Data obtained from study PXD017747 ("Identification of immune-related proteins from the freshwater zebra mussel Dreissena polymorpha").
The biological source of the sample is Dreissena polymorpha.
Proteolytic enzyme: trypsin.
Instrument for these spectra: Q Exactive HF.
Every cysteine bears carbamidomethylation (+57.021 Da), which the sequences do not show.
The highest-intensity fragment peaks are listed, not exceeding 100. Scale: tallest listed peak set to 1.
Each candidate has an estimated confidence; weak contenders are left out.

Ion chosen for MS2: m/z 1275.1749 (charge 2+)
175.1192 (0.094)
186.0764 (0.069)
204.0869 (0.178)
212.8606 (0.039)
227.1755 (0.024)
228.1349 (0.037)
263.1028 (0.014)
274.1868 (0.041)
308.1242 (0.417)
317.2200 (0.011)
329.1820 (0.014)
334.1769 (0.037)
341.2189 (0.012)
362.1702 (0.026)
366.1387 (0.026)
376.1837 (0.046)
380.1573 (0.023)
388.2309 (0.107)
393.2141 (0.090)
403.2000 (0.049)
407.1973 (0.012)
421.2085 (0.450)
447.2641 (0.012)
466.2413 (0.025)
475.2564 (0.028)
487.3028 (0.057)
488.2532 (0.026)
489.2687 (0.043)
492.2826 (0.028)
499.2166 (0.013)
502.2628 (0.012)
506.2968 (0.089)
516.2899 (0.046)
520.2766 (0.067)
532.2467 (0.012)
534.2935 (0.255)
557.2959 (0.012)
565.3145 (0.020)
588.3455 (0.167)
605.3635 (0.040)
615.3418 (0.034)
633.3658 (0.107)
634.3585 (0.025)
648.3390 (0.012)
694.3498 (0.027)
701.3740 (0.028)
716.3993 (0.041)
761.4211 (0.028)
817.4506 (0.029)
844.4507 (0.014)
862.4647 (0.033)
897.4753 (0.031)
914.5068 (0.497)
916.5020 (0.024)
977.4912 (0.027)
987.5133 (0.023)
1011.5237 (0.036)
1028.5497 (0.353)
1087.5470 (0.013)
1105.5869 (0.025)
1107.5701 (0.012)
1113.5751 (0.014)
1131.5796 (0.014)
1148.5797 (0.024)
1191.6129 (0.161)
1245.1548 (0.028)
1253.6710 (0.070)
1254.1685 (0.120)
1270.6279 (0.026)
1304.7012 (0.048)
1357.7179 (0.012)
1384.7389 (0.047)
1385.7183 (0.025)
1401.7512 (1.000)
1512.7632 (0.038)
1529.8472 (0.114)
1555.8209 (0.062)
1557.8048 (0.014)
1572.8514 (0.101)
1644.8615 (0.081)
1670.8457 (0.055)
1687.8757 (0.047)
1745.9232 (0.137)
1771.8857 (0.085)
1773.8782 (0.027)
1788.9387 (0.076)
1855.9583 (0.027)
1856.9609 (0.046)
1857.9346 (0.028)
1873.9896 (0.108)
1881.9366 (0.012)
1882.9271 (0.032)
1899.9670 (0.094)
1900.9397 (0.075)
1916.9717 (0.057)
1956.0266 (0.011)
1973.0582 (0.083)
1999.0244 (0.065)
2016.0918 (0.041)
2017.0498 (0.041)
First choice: SGYLIVQTDK[+43.0058]PLYNPTQTVNVR, 90%
Formula: C113H181N31O36
Mass error: +2.6 ppm
Bonds covered: 19 of 21
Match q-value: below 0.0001
Taxon: Dreissena polymorpha
Measured neutral mass: 2548.335 Da
Order not shown by the fragments: S1-Y3
Ion assignments: 175.1192 -> y1, 274.1868 -> y2, 388.2309 -> y3, 487.3028 -> y4, 588.3455 -> y5, 716.3993 -> y6, 817.4506 -> y7, 914.5068 -> y8, 1028.5497 -> y9, 1191.6129 -> y10, 1304.7012 -> y11, 1401.7512 -> y12, 701.3740 -> y12^2, 1572.8514 -> y13, 1687.8757 -> y14, 844.4507 -> y14^2, 1788.9387 -> y15, 1916.9717 -> y16, 308.1242 -> b3, 421.2085 -> b4, 534.2935 -> b5, 633.3658 -> b6, 761.4211 -> b7, 862.4647 -> b8, 977.4912 -> b9, 1148.5797 -> b10, 897.4753 -> y8-NH3, 1011.5237 -> y9-NH3, 1384.7389 -> y12-NH3, 1555.8209 -> y13-NH3, 1670.8457 -> y14-NH3, 1771.8857 -> y15-NH3, 1899.9670 -> y16-NH3, 1999.0244 -> y17-NH3, 403.2000 -> b4-H2O, 516.2899 -> b5-H2O, 615.3418 -> b6-H2O, 1131.5796 -> b10-NH3, 393.2141 -> a4, 506.2968 -> a5, 605.3635 -> a6, 227.1755 -> int LI, 228.1349 -> int VQ, 329.1820 -> int VQT, 334.1769 -> int GYL, 341.2189 -> int IVQ, 447.2641 -> int GYLI, 488.2532 -> int PLYN